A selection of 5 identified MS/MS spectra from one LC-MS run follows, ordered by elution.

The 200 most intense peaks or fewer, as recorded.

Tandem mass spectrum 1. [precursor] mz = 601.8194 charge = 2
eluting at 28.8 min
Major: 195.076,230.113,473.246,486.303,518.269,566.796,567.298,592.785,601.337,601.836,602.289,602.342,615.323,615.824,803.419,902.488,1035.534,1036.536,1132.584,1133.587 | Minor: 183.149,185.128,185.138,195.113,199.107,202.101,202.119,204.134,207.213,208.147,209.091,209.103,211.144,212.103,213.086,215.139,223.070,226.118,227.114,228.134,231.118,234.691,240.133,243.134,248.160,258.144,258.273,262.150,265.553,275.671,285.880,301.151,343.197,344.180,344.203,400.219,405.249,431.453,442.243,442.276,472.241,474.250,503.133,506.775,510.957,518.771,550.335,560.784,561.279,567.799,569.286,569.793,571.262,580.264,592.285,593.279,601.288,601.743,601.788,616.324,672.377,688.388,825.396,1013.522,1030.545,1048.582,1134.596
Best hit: TAQVMANAIQR, probability 90%
Formula: C49H87N17O16S
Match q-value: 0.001
Stretches of unproven order: T1-A2, A6-R11
Marked peaks: 803.419 (y7+), 902.488 (y8+), 672.377 (y6+), 301.151 (b3+), 1013.522 (y9-NH3+), 1030.545 (y9+), 400.219 (b4+)
Probable co-eluting peptide: TQLETPPPISQHPNSR, charge 3, m/z 601.31; its peaks: 230.113 (b2+), 262.150 (y2+), 343.197 (b3+), 472.241 (b4+), 473.246 (y4+), 825.396 (y7+), 1035.534 (y9+), 1132.584 (y10+)

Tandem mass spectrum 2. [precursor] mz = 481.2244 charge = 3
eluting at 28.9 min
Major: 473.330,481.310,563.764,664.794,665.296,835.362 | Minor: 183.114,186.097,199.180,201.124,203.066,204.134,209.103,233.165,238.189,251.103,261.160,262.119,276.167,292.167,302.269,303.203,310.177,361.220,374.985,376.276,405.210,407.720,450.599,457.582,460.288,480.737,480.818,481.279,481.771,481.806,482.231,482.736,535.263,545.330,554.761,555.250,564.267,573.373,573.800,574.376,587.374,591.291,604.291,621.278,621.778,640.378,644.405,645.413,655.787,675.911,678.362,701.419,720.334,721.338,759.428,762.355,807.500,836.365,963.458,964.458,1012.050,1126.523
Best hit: ISDYKDEWETR, probability 99%
Formula: C63H92N16O23
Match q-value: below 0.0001
Stretches of unproven order: T10-R11
Marked peaks: 835.362 (y6+), 664.794 (y10++), 665.296 (y10++ M+1), 563.764 (y8++), 836.365 (y6+ M+1), 276.167 (y2+), 564.267 (y8++ M+1), 720.334 (y5+), 963.458 (y7+), 591.291 (y4+), 621.778 (y9++ M+1), 964.458 (y7+ M+1), 621.278 (y9++), 721.338 (precursor++), 655.787 (y10-H2O++), 405.210 (y3+), 201.124 (b2+), 292.167 (int YK), 1126.523 (y8+), 555.250 (y8-NH3++), 554.761 (y8-H2O++), 183.114 (b2-H2O+)
Probable co-eluting peptide: DSDVEIVGK, charge 2, m/z 481.25; its peaks: 203.066 (b2+), 204.134 (y2+), 303.203 (y3+), 545.330 (y5+), 644.405 (y6+), 759.428 (y7+)

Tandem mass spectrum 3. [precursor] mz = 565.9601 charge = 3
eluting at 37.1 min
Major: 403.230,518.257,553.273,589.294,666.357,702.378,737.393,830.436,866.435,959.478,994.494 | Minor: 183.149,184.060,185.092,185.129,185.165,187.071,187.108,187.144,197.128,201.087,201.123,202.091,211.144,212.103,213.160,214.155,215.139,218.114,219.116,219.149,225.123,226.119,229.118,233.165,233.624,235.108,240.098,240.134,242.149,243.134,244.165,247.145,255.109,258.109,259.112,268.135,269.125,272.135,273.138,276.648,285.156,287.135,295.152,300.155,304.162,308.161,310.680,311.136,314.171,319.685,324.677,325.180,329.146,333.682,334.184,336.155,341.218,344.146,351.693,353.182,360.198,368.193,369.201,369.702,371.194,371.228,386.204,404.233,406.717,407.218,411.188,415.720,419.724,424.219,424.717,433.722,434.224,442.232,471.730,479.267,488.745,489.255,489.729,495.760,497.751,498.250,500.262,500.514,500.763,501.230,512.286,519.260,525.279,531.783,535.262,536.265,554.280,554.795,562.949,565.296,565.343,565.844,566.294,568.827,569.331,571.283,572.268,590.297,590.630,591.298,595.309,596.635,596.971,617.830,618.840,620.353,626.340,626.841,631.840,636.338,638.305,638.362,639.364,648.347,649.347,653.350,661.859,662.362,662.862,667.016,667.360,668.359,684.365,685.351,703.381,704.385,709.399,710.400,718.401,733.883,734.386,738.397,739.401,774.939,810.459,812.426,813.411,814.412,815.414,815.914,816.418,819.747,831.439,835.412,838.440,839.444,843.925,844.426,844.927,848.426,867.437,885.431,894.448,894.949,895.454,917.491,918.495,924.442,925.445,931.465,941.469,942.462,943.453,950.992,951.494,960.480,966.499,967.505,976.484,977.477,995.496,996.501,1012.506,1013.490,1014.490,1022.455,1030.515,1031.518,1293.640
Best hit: RDPPSIAEQLADVER, probability 99%
Formula: C71H118N22O26
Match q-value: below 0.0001
Stretches of unproven order: R1-D2, E14-R15
Marked peaks: 589.294 (y5+), 666.357 (b6+), 702.378 (y6+), 737.393 (b7+), 553.273 (b5+), 518.257 (y4+), 994.494 (b9+), 866.435 (b8+), 830.436 (y7+), 403.230 (y3+), 959.478 (y8+), 535.262 (b5-H2O+), 590.297 (y5+ M+1), 369.201 (b7++), 667.360 (b6+ M+1), 201.087 (int AE), 638.362 (a6+), 813.411 (y7-NH3+), 703.381 (y6+ M+1), 272.135 (b2+), 738.397 (b7+ M+1), 995.496 (b9+ M+1), 1030.515 (y9+), 867.437 (b8+ M+1), 240.098 (int EQ-H2O), 709.399 (a7+), 433.722 (b8++), 406.717 (y7-H2O++), 831.439 (y7+ M+1), 258.109 (int EQ), 554.280 (b5+ M+1), 960.480 (y8+ M+1), 324.677 (b6-H2O++), 329.146 (int AEQ), 304.162 (y2+), 941.469 (y8-H2O+), 838.440 (a8+), 519.260 (y4+ M+1), 369.702 (b7++ M+1), 639.364 (a6+ M+1), 333.682 (b6++), 814.412 (y7-NH3+ M+1), 1031.518 (y9+ M+1), 812.426 (y7-H2O+), 497.751 (b9++), 966.499 (a9+), 536.265 (b5-H2O+ M+1), 434.224 (b8++ M+1), 407.218 (y7-H2O++ M+1), 353.182 (int EQL-H2O), 1013.490 (y9-NH3+), 710.400 (a7+ M+1), 648.347 (b6-H2O+), 404.233 (y3+ M+1), 287.135 (y2-NH3+), 525.279 (a5+), 351.693 (y6++), 185.129 (int IA), 471.730 (y8-NH3++), 976.484 (b9-H2O+), 967.505 (a9+ M+1), 839.444 (a8+ M+1), 501.230 (y4-NH3+), 187.071 (int AD), 442.232 (int IAEQ), 311.136 (int AEQ-H2O), 498.250 (b9++ M+1), 815.414 (y7-NH3+ M+2), 273.138 (b2+ M+1), 214.155 (int QL-CO), 300.155 (int LAD), 571.283 (y5-H2O+), 848.426 (b8-H2O+), 591.298 (y5+ M+2), 314.171 (int IAE), 572.268 (y5-NH3+), 684.365 (y6-H2O+), 488.745 (b9-H2O++), 996.501 (b9+ M+2), 816.418 (y7-NH3+ M+3), 1014.490 (y9-NH3+ M+1), 334.184 (b6++ M+1), 424.717 (b8-H2O++), 668.359 (b6+ M+2), 704.385 (y6+ M+2), 739.401 (b7+ M+2), 242.149 (int QL), 295.152 (y5++), 255.109 (b2-NH3+), 201.123 (int SI), 595.309 (int PPSIAE), 229.118 (int VE), 415.720 (y7++), 360.198 (b7-H2O++), 1012.506 (y9-H2O+), 185.092 (int PS), 268.135 (b5-H2O++), 233.624 (b4++), 259.112 (int EQ M+1), 344.146 (int DVE), 371.194 (int EQL), 649.347 (b6-H2O+ M+1), 325.180 (b6-H2O++ M+1), 685.351 (y6-NH3+), 202.091 (int AE M+1), 1293.640 (b12+), 386.204 (y3-NH3+)

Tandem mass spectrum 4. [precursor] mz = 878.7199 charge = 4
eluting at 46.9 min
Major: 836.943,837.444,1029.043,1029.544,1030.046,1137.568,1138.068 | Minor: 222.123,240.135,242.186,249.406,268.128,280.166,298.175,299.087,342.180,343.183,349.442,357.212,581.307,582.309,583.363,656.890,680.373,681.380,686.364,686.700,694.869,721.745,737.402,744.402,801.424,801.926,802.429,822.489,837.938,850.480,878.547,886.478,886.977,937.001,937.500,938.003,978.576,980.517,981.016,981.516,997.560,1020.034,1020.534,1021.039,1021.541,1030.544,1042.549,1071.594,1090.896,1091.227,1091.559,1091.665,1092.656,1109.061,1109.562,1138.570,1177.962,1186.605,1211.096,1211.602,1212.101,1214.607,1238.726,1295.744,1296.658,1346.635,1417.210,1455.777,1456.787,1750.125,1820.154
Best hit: LKPPFPAAVGLFGC(+57.02)PSTVANVETVSVAPTIC(+57.02)RR, probability 90%
Formula: C157H255N43O44S2
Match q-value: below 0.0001
Stretches of unproven order: L1-K2, P3-F5, P6-A8, V9-G10, E22-R33
Marked peaks: 1029.544 (y19++ M+1), 1029.043 (y19++), 836.943 (y15++), 837.444 (y15++ M+1), 1137.568 (y21++), 1138.068 (y21++ M+1), 1030.046 (y19++ M+2), 981.016 (y18++ M+1), 980.517 (y18++), 937.500 (y17++ M+1), 937.001 (y17++), 801.424 (y14++), 886.478 (y16++), 886.977 (y16++ M+1), 801.926 (y14++ M+1), 1211.602 (y22++ M+1), 686.364 (y19+++), 1138.570 (y21++ M+2), 978.576 (b10+), 686.700 (y19+++ M+1), 1091.665 (b11+), 1091.227 (y31+++ M+1), 1109.562 (y20++ M+1), 694.869 (y12++), 1030.544 (y19++ M+3), 1109.061 (y20++), 1020.034 (y19-H2O++), 1455.777 (b14+), 744.402 (y13++), 981.516 (y18++ M+2), 1020.534 (y19-H2O++ M+1), 1091.559 (y31+++ M+2), 1456.787 (b14+ M+1), 1211.096 (y22++), 242.186 (b2+), 1212.101 (y22++ M+2), 1090.896 (y31+++), 1295.744 (b13+), 1021.039 (y19-H2O++ M+2), 342.180 (int PPF), 822.489 (b8+), 938.003 (y17++ M+2), 581.307 (int PPFPAA), 1042.549 (y9-NH3+), 1238.726 (b12+), 802.429 (y14++ M+2), 357.212 (int VSVA), 583.363 (b5+), 240.135 (int PAA), 1021.541 (y19-H2O++ M+3)

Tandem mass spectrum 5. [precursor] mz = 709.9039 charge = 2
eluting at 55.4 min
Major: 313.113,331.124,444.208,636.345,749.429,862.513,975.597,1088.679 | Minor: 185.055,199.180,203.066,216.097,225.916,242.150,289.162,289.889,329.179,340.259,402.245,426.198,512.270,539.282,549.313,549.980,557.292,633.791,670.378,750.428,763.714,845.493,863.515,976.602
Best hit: DSQILLLSFLNR, probability 99%
Formula: C64H107N17O19
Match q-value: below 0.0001
Stretches of unproven order: D1-S2, N11-R12
Marked peaks: 975.597 (y8+), 862.513 (y7+), 749.429 (y6+), 636.345 (y5+), 444.208 (b4+), 1088.679 (y9+), 331.124 (b3+), 313.113 (b3-H2O+), 549.313 (y4+), 557.292 (b5+), 289.162 (y2+), 670.378 (b6+), 976.602 (y8+ M+1), 402.245 (y3+), 426.198 (b4-H2O+), 216.097 (int SQ), 863.515 (y7+ M+1), 340.259 (int ILL), 203.066 (b2+), 242.150 (int QI), 185.055 (b2-H2O+), 539.282 (b5-H2O+), 329.179 (int SQI), 750.428 (y6+ M+1), 845.493 (y7-NH3+)

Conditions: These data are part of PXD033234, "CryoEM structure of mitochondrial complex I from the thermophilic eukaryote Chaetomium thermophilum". Taxon: Thermochaetoides thermophila. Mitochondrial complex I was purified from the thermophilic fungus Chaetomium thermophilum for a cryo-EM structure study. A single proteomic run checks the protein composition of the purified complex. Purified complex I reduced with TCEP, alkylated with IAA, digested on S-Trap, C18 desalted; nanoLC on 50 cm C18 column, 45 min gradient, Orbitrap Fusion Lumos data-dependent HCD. Experimental condition: material: purified mitochondrial complex I. Protease used: trypsin. Fragment spectra were generated by HCD and measured on Orbitrap Fusion Lumos.